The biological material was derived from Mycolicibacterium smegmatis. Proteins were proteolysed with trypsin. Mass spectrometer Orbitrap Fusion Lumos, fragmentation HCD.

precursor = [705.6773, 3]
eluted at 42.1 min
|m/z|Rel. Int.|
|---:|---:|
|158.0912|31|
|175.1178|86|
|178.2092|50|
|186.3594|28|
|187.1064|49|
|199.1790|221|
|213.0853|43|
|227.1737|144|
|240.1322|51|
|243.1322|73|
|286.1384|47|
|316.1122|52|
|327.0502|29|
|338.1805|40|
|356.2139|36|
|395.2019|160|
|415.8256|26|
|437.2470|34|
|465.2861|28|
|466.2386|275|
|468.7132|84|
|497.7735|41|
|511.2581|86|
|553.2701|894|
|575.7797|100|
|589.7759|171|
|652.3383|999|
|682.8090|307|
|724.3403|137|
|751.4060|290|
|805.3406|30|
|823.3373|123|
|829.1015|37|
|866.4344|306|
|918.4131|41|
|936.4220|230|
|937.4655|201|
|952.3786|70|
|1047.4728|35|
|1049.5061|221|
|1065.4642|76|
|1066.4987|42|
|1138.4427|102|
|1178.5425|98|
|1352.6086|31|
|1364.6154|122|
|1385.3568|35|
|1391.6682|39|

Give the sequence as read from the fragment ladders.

The uncharged mass of the precursor at m/z 705.6773 (3+) is 2114.010 Da.

y ladder from the C-terminus, baseline water + proton = 19.018:
y1 175.1178: +156.1000 = R
y2 338.1805: +163.0627 = Y
y3 395.2019: +57.0214 = G
y4 466.2386: +71.0367 = A
y5 553.2701: +87.0315 = S
y6 652.3383: +99.0682 = V
y7 751.4060: +99.0677 = V
y8 866.4344: +115.0284 = D
y9 937.4655: +71.0311 = A
y10 1066.4987: +129.0332 = E
y? 1391.6682: +325.1695 = a gap, not read here
From the last y ion to the whole peptide (MH+): 723.35 = a gap, not read here

Reading from the N-terminal end, the b series starts at a proton (1.007):
b2 227.1737: +226.1664 = a mass that would fit L/I + L/I
b3 356.2139: +129.0402 = E
b? 724.3403: +368.1264 = a gap, not read here
b? 936.4220: +212.0817 = a gap that fits D + P (order open)
b? 1049.5061: +113.0841 = L/I
b? 1178.5425: +129.0364 = E
b? 1364.6154: +186.0729 = a gap that fits W, or A + D, or E + G (order open)

These steps get as far as <gap 226.1664>E<gap 368.1264><gap 212.0817>LEADVVSAGYR, leaving the gaps open. L is written for L/I.

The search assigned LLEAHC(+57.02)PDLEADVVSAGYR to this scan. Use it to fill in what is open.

LL weighs 226.168, for the gap of 226.1664.
AHC(+57.02) weighs 368.127, for the gap of 368.1264.
PD weighs 212.080, for the gap of 212.0817.
Peptide mass: 2114.010 Da (calculated).

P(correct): 99%
Assigned peaks:
m/z 158.0912: y1-NH3
m/z 175.1178: y1
m/z 187.1064: internal VS
m/z 199.1790: a2
m/z 213.0853: internal PD
m/z 227.1737: b2
m/z 243.1322: internal LE
m/z 286.1384: internal ADV
m/z 316.1122: internal EAD
m/z 338.1805: y2
m/z 356.2139: b3
m/z 395.2019: y3
m/z 466.2386: y4
m/z 468.7132: b8(2+)
m/z 553.2701: y5
m/z 589.7759: b10(2+)
m/z 652.3383: y6
m/z 682.8090: b12(2+)
m/z 724.3403: b6
m/z 751.4060: y7
m/z 866.4344: y8
m/z 918.4131: b8-H2O
m/z 936.4220: b8
m/z 937.4655: y9
m/z 1049.5061: b9
m/z 1066.4987: y10
m/z 1178.5425: b10
m/z 1364.6154: b12
m/z 1391.6682: y13